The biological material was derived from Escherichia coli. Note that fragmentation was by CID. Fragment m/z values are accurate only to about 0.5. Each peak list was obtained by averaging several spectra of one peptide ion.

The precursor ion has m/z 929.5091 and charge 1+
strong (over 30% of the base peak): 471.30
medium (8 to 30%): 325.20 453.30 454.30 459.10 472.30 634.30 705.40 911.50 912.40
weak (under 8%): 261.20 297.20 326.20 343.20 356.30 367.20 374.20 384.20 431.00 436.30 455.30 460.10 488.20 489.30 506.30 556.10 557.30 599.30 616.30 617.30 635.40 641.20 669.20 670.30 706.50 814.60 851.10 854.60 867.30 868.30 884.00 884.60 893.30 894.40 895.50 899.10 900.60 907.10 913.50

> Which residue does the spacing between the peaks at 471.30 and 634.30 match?
The step is 163.00; tyrosine (Y) has residue mass 163.06 and matches it.

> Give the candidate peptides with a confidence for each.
{"Q[Gln->pyro-Glu]LAYPINK": "99%"}

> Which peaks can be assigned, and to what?
471.30  y4+
634.30  y5+
705.40  y6+
459.10  b4+
454.30  y4-NH3+
911.50  prec-H2O+
912.40  prec-NH3+
455.30  y4-NH3+ isotope
460.10  b4+ isotope
472.30  y4+ isotope
635.40  y5+ isotope
706.50  y6+ isotope

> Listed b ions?
b4.

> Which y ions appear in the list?
y4, y5 and y6.